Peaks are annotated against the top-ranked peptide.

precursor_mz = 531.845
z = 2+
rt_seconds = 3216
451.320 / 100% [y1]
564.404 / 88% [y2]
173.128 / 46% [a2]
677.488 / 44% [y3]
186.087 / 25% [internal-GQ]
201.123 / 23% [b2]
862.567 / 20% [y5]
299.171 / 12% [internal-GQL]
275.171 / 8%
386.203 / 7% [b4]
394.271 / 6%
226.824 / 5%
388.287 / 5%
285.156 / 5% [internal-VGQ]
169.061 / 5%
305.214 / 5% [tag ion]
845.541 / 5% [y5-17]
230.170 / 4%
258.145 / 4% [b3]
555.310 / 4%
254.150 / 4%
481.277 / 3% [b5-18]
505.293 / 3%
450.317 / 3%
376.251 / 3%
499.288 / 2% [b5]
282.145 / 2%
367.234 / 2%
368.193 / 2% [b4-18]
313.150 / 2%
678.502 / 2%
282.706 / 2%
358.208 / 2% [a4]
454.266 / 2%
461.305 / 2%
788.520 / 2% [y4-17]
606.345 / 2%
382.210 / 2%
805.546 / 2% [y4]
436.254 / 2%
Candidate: TVGQLLK(tmtpro)
Certainty: very likely
Next best: TVGQLIK(tmtpro) - long shot
Mods: a TMTpro tag on K7; Formula: C42[13C]7H88N10[15N]2O13; Theoretical neutral mass: 1061.6769 Da; Explained intensity: 85%; Backbone bonds with an ion: 5 of 6; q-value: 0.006; Measured neutral mass: 1061.675 Da

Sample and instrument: Digestion was done with trypsin. Note that the instrument was Orbitrap Fusion Lumos.